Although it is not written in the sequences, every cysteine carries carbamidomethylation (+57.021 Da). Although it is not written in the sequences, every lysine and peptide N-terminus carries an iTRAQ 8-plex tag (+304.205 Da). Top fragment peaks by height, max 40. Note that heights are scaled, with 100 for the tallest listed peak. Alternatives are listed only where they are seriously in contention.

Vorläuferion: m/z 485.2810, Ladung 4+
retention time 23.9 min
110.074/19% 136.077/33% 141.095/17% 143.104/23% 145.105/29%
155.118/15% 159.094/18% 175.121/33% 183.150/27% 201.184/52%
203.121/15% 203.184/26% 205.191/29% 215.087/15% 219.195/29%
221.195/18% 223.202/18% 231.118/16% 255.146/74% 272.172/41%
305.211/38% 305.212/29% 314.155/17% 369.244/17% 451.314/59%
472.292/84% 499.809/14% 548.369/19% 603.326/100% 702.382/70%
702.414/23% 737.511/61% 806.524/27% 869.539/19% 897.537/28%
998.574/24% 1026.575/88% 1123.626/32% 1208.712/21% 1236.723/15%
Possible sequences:
* KCEPIVMTVPR (prob. 0.99)
Formula: C71[13C]14H148N22[15N]2O22S2; Calculated mass: 1937.1052 Da; Mass error: -5.3 ppm; Intensity explained: 49%; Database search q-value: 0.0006; Species: Felis catus; Precursor neutral mass: 1937.095 Da; Order not shown by the fragments: T8-V9
What each peak is:
y1: 175.121
internal-VM-CO: 203.121
internal-VM: 231.118
y2-NH3: 255.146
y2: 272.172
tag ion: 305.212
y4: 472.292
y5: 603.326
b1: 737.511
a2: 869.539
b2: 897.537
a3: 998.574
b3: 1026.575
b4: 1123.626
b5: 1236.723

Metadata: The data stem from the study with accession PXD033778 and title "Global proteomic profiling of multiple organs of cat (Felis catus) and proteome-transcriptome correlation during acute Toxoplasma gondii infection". Biological source: Felis catus. The sample: time: 7 days post-infection. Proteins were subjected to digestion with trypsin. Acquisition was done on TripleTOF 5600.